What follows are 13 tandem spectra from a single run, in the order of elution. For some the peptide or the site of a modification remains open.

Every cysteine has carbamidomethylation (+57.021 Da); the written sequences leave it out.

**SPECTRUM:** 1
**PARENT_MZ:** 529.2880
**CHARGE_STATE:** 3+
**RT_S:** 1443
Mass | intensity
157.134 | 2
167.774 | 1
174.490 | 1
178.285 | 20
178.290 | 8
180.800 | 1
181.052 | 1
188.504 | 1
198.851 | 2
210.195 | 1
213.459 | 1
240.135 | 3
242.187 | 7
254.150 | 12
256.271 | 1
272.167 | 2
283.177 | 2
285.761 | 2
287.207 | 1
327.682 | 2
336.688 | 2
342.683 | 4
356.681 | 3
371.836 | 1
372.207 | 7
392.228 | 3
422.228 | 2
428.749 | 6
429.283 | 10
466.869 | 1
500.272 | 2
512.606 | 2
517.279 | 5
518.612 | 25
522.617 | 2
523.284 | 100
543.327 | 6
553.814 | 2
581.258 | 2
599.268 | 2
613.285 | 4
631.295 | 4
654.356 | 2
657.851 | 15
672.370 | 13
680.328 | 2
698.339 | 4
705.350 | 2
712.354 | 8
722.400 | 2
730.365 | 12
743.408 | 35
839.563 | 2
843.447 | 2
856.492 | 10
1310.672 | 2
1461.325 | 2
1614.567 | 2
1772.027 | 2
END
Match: E[+14.0157]KTEEVIAENPGKK [low]; else EK[+14.0157]TEEVIAENPGKK [very low]; else EKTE[+14.0157]EVIAENPGKK [very low]; else EKTEE[+14.0157]VIAENPGKK [very low]
Positional isomers that this scan does not fully resolve.
Explained peaks for the first candidate:
523.284  parent-H2O 3+
743.408  y7
657.851  y12 2+
672.370  y6
730.365  b6
254.150  b2-H2O
856.492  y8
429.283  y4
712.354  b6-H2O
372.207  y7 2+
543.327  y5
428.749  y8 2+
631.295  b5
613.285  b5-H2O
356.681  b6-H2O 2+
843.447  b7
336.688  y6 2+
283.177  int(PGK)
272.167  y5 2+
327.682  y6-H2O 2+
654.356  y6-H2O
422.228  b7 2+

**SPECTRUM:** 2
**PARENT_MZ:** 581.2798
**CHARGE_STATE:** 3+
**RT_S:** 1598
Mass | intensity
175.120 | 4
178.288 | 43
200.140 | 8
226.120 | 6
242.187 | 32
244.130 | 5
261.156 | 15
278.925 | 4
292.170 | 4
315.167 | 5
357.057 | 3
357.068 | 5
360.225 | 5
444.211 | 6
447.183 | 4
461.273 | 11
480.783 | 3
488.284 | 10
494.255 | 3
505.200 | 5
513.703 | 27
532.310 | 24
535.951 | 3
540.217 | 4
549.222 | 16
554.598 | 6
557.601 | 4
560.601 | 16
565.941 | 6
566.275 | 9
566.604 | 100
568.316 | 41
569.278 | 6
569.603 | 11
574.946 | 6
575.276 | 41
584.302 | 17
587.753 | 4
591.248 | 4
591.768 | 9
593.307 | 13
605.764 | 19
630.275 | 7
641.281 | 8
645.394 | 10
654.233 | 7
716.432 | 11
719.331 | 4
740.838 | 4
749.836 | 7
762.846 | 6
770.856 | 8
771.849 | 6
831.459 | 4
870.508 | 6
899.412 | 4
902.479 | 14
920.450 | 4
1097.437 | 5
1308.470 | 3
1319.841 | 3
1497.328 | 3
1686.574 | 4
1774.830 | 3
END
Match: AKDEADEKDAIATVNK plus an aluminium ion in place of three protons (+23.958 Da), site not determined [fairly high]
Explained peaks:
575.276  parent-H2O 3+
513.703  b9 2+
532.310  y5
605.764  b11 2+
549.222  b10 2+
261.156  y2
461.273  y4
716.432  y7
645.394  y6
200.140  b2
641.281  b12 2+
630.275  b6
771.849  y14 2+
444.211  b4
762.846  y14-H2O 2+
244.130  y2-NH3
1097.437  b10
315.167  b3
360.225  y3
831.459  y8
447.183  b8-H2O 2+
540.217  b10-H2O 2+
557.601  y15 3+

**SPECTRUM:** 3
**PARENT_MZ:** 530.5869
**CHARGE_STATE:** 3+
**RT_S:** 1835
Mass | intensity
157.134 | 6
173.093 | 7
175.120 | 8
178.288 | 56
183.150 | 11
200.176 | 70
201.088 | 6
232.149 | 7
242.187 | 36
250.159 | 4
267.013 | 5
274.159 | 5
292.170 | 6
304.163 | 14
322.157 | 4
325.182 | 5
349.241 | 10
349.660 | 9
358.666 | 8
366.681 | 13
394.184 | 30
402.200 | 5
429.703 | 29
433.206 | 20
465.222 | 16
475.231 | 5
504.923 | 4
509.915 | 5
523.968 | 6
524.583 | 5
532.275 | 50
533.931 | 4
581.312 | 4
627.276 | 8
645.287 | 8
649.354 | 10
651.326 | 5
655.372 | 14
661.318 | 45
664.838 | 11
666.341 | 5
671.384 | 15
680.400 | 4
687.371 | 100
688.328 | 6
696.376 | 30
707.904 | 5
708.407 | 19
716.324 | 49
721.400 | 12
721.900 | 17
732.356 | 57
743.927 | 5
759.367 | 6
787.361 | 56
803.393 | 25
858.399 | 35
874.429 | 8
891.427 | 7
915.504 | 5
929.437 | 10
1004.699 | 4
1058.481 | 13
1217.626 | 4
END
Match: RE[+14.0157]EESAAAAEVEER [very low]; else REE[+14.0157]ESAAAAEVEER [very low]; else REEE[+14.0157]SAAAAEVEER [very low]; else R[+14.0157]EEESAAAAEVEER [very low]
Positional isomers that this scan does not fully resolve.
Explained peaks for the first candidate:
732.356  y6
787.361  b7
532.275  y4
716.324  b6
661.318  y5
858.399  b8
394.184  b7 2+
429.703  b8 2+
803.393  y7
433.206  y3
465.222  b9 2+
304.163  y2
1058.481  b10
366.681  y6 2+
929.437  b9
349.660  b6-H2O 2+
874.429  y8
645.287  b5
627.276  b5-H2O
358.666  b6 2+
175.120  y1
173.093  int(AE-CO)
759.367  a7
201.088  int(AE)
688.328  a6
402.200  y7 2+
524.583  parent-H2O 3+
322.157  y5-H2O 2+

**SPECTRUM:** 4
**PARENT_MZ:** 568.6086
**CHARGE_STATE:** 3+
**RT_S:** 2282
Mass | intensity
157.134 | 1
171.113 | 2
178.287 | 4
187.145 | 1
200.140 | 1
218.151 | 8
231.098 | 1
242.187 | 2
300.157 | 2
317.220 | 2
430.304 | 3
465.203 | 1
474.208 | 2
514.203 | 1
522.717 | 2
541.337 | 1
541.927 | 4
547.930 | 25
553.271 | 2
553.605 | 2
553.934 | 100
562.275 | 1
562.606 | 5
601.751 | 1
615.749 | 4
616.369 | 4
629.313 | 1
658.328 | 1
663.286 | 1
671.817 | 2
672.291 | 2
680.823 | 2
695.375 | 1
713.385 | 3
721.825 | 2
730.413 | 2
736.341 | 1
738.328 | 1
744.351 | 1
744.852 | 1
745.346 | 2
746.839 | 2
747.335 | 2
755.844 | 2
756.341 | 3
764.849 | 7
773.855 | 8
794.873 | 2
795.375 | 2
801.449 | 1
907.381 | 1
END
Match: ITEYEKDANGELVAK with an aluminium ion in place of three protons (+23.958 Da) (unlocalised) [fairly high]
Explained peaks:
218.151  y2
562.606  parent-H2O 3+
616.369  y6
430.304  y4
713.385  y7-NH3
317.220  y3
680.823  y12 2+
671.817  y12-H2O 2+
745.346  y13 2+
730.413  y7
200.140  y2-H2O
736.341  y13-H2O 2+
187.145  a2
541.337  y5-H2O
801.449  y8

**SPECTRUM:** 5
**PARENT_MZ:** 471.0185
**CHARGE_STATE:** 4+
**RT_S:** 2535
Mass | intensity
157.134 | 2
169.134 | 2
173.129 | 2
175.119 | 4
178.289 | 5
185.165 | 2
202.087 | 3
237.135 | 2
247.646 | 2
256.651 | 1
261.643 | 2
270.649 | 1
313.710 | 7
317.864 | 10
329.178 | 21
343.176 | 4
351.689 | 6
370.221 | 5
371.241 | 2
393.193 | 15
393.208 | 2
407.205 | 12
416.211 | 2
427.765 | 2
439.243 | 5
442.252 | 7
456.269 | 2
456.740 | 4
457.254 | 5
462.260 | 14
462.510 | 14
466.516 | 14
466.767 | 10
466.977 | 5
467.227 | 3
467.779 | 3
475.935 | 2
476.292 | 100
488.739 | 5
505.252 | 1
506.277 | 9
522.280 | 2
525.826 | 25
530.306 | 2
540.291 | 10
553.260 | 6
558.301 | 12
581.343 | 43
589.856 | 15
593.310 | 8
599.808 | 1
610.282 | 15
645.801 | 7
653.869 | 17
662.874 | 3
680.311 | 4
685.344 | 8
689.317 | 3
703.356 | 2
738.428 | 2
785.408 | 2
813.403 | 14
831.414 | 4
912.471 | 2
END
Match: RVGGST[-18.0106]YQVPVEVRPVR [medium]; else RVGGS[-18.0106]TYQVPVEVRPVR [very low]
Positional isomers that this scan does not fully resolve.
Explained peaks for the first candidate:
476.292  y8 2+
581.343  y10-NH3 2+
525.826  y9 2+
589.856  y10 2+
466.516  parent-H2O 4+
813.403  b8-H2O
407.205  b8-H2O 2+
317.864  y8 3+
540.291  b6
466.767  parent-NH3 4+
685.344  b7-H2O
313.710  y5 2+
370.221  b4
457.254  b5
439.243  b5-H2O
343.176  b7-H2O 2+
831.414  b8
456.740  b9-H2O 2+
175.119  y1
662.874  y11-NH3 2+
467.779  y8-NH3 2+
416.211  b8 2+
703.356  b7
427.765  y7 2+
912.471  b9-H2O
261.643  b6-H2O 2+
738.428  y6-NH3
371.241  y3
522.280  b6-H2O
270.649  b6 2+

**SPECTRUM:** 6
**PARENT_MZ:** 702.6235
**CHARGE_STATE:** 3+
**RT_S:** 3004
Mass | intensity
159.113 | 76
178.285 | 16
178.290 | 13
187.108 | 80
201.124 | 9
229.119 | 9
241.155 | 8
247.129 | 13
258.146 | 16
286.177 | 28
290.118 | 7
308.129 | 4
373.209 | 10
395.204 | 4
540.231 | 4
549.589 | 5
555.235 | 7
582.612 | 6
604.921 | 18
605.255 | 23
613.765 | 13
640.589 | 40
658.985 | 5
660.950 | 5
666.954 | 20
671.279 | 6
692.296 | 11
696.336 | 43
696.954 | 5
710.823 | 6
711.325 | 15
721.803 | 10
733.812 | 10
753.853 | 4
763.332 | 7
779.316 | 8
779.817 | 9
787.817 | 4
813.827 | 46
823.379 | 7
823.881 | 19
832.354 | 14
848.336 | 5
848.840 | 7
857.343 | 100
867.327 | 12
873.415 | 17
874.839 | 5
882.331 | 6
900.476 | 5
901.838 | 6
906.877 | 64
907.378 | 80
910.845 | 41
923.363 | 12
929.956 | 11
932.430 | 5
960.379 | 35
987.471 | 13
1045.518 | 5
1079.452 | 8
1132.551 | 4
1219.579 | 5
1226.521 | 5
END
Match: no reliable match

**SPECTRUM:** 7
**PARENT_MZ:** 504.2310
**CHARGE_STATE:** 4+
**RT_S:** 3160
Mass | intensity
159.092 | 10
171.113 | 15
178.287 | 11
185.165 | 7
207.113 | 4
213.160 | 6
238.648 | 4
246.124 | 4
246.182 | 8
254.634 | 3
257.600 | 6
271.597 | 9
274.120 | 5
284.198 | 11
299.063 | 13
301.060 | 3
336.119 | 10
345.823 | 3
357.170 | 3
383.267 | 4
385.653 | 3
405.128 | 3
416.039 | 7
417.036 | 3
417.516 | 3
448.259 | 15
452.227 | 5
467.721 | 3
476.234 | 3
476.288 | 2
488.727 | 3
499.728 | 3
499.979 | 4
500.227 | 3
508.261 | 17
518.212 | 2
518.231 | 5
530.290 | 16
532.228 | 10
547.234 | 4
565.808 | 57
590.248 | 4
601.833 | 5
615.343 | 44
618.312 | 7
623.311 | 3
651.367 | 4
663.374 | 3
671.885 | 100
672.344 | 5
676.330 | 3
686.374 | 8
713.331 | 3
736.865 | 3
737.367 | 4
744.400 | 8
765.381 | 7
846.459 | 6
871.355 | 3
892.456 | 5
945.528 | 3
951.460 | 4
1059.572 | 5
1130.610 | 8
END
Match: M[+15.9949]S[-18.0106]MGHEVVGHWFNEEVK [low]; else MS[-18.0106]M[+15.9949]GHEVVGHWFNEEVK [low]
Positional isomers that this scan does not fully resolve.
Explained peaks for the first candidate:
336.119  b6 2+
532.228  b10 2+
159.092  imm. W
271.597  b5 2+
246.182  y2
765.381  y6
618.312  y5
672.344  y11 2+
499.979  parent-NH3 4+
547.234  b14 3+
951.460  y7
590.248  b15 3+
737.367  y12 2+ isotope
385.653  b7 2+
736.865  y12 2+
405.128  b4
500.227  parent-NH3 4+ isotope
499.728  parent-H2O 4+
476.234  y7 2+
467.721  y7-NH3 2+

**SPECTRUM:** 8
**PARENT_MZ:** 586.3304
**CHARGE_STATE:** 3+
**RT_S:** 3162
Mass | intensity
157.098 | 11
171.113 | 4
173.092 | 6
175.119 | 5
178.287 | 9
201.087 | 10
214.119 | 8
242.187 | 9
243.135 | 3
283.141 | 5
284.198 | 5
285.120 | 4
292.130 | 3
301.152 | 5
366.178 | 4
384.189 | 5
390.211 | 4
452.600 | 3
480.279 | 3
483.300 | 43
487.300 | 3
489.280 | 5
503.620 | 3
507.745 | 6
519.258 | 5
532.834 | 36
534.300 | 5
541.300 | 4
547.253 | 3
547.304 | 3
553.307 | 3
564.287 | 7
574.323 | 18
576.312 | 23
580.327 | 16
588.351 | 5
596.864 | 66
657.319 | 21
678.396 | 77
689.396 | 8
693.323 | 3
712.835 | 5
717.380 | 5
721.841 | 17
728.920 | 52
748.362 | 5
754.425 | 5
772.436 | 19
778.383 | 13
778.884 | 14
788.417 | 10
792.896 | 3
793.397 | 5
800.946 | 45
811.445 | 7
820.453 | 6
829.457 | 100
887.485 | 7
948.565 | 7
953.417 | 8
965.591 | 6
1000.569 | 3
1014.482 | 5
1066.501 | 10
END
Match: VGGSTYQVPVE[+14.0157]VRPVR [low]; else VGGSTYQVPVEVR[+14.0157]PVR [very low]
Positional isomers that this scan does not fully resolve.
Explained peaks for the first candidate:
829.457  y15 2+
678.396  y11 2+
596.864  y10 2+
728.920  y12 2+
800.946  y14 2+
483.300  y8 2+
532.834  y9 2+
772.436  y13 2+
580.327  parent-H2O 3+
157.098  b2
214.119  b3
948.565  y8-NH3
820.453  y15-H2O 2+
965.591  y8
384.189  b5-H2O
588.351  y10-NH3 2+
283.141  b4-H2O
175.119  y1
534.300  y14 3+
301.152  b4
243.135  int(VE[+14.0157])
292.130  int(YQ)
547.253  b6-H2O
553.307  y15 3+
693.323  b7

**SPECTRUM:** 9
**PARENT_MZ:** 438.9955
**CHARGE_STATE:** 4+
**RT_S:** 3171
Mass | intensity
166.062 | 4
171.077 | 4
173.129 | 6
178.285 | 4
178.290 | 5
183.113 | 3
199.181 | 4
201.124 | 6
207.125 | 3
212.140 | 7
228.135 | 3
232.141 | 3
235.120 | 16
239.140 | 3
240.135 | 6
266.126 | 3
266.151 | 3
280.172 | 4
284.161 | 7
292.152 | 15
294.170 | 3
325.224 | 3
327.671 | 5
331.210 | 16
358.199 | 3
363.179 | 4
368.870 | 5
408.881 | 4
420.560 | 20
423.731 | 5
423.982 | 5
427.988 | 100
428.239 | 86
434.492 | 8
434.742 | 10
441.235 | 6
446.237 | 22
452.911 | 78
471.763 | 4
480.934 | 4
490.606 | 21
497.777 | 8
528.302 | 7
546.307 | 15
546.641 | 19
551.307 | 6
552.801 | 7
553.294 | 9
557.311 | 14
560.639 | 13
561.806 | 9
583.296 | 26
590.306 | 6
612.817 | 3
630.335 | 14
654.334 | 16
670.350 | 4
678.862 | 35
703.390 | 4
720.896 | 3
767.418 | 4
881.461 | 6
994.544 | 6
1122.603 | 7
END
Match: T[-18.0106]SLIPHQLNIAHDVGR [low]; else TS[-18.0106]LIPHQLNIAHDVGR [low]
Positional isomers that this scan does not fully resolve.
Explained peaks for the first candidate:
428.239  b8-NH3 2+
452.911  y12 3+
678.862  y12 2+
583.296  y5
446.237  y4
490.606  y13 3+
420.560  y11 3+
235.120  int(PH)
654.334  y6
331.210  y3
292.152  y5 2+
557.311  y15 3+
630.335  y11 2+
434.742  parent-NH3 4+
561.806  y10 2+
553.294  y10-NH3 2+
497.777  y9 2+
434.492  parent-H2O 4+
528.302  y14 3+
552.801  y10-H2O 2+
284.161  b3
1122.603  y10
173.129  int(SL-CO)
441.235  y8 2+
881.461  y8
994.544  y9
590.306  int(PHQLN)
201.124  int(SL)
327.671  y6 2+
703.390  int(PHQLNI)
171.077  b2
670.350  y12-NH3 2+
767.418  y7
363.179  int(PHQ)
207.125  int(PH-CO)
228.135  int(LN)
183.113  int(SL-H2O)
232.141  y2
266.126  int(HQ)
266.151  b3-H2O

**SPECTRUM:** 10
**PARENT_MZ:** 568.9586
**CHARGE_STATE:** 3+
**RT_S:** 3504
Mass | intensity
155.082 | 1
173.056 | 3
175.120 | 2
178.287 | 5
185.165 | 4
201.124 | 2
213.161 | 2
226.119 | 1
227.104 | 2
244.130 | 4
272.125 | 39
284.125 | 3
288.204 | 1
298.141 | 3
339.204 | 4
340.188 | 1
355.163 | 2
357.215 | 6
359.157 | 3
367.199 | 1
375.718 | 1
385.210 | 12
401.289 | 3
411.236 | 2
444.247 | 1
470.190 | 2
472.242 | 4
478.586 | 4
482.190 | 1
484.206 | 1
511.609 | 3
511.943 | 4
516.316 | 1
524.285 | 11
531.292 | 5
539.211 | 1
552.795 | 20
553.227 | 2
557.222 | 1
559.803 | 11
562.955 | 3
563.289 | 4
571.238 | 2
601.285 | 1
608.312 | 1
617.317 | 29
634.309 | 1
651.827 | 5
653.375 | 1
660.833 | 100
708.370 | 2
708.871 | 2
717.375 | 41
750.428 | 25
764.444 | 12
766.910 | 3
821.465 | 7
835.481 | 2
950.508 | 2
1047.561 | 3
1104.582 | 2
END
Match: unassigned

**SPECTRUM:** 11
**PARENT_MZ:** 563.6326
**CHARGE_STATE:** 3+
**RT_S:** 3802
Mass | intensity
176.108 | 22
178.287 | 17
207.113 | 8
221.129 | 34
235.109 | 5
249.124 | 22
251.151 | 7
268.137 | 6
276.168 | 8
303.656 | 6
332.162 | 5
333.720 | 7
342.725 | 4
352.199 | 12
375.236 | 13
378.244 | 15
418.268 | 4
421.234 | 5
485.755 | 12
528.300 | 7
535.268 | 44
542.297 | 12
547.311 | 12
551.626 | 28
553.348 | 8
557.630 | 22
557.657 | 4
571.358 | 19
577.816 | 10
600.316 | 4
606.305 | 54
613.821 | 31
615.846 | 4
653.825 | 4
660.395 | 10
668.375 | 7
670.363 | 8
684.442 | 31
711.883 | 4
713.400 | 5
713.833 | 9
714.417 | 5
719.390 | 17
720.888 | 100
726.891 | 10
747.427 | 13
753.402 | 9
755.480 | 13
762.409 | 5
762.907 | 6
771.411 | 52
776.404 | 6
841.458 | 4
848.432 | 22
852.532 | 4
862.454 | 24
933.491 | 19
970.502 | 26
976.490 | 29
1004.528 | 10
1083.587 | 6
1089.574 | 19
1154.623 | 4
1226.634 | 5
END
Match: FTTIHIQELACVSR[+14.0157] [fairly high]
Explained peaks:
720.888  y12 2+
606.305  y5
771.411  y13 2+
535.268  y4
221.129  a2
613.821  y10 2+
976.490  y8
970.502  b8
249.124  b2
848.432  y7
557.630  parent-H2O 3+
1089.574  y9
719.390  y6
375.236  y3
542.297  b9 2+
485.755  b8 2+
352.199  int(TIH)
577.816  b10 2+
670.363  y11 2+
276.168  y2
251.151  int(IH)
268.137  y4 2+
303.656  y5 2+
1083.587  b9
762.907  y13-H2O 2+ isotope
421.234  b7 2+
1226.634  y10
332.162  b3-H2O
762.409  y13-H2O 2+
713.400  b6
600.316  b5
1154.623  b10
711.883  y12-H2O 2+
841.458  b7

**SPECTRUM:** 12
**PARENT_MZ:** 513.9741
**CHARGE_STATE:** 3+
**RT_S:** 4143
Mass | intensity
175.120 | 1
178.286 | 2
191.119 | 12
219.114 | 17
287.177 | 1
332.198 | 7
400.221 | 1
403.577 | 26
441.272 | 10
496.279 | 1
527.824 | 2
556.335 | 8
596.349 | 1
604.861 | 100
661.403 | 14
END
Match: AFLPGSLVDVR[+14.0157]PVR [very low]; else AFLPGSLVD[+14.0157]VRPVR [very low]
Positional isomers that this scan does not fully resolve.
Explained peaks for the first candidate:
604.861  y11 2+
403.577  y11 3+
219.114  b2
661.403  y12 2+
191.119  a2
441.272  y12 3+
556.335  y10 2+
332.198  b3
527.824  y9 2+
175.120  y1
596.349  y11-NH3 2+

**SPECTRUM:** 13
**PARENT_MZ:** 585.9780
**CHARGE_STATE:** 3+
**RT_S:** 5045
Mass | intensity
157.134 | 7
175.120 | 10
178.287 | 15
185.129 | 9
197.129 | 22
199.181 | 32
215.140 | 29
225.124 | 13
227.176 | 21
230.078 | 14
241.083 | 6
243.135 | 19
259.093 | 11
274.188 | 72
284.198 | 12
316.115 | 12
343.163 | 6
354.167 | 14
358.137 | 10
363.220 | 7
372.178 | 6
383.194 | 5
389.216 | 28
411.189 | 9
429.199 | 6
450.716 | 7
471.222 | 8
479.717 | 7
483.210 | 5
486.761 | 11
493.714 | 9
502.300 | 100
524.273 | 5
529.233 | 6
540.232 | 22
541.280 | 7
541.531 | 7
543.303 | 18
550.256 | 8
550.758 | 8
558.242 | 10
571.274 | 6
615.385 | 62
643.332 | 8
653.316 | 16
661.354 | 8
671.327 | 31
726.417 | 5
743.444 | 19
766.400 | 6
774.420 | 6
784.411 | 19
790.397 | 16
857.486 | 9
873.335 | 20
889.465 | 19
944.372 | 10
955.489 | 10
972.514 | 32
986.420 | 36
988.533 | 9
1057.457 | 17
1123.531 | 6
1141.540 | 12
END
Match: EIEEGLIN[+0.9840]NQILDVR [fairly high]; else EIEEGLINN[+0.9840]QILDVR [very low]
Positional isomers that this scan does not fully resolve.
Explained peaks for the first candidate:
502.300  y4
274.188  y2
615.385  y5
199.181  int(LI-CO)
972.514  y8
671.327  b6
215.140  a2
389.216  y3
540.232  b5-H2O
227.176  int(LI)
743.444  y6
784.411  b7
243.135  b2
543.303  y9 2+
653.316  b6-H2O
354.167  b3-H2O
230.078  int(N[+0.9840]N)
225.124  b2-H2O
1141.540  b10
284.198  int(GLI)
316.115  int(EEG)
259.093  int(EE)
486.761  y8 2+
175.120  y1
955.489  y8-NH3
558.242  b5
358.137  int(N[+0.9840]NQ)
857.486  y7
643.332  a6
471.222  int(IN[+0.9840]NQ)
363.220  y6-H2O 2+
241.083  int(EE-H2O)
372.178  b3
343.163  int(IN[+0.9840]N)
429.199  int(IEEG)
1123.531  b10-H2O
766.400  b7-H2O
726.417  y6-NH3
483.210  b4-H2O

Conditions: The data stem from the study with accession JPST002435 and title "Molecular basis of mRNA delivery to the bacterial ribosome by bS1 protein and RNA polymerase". Species of origin: Escherichia coli. Protein digestion was performed with trypsin. Note that the data were acquired on Orbitrap Fusion Lumos with HCD fragmentation.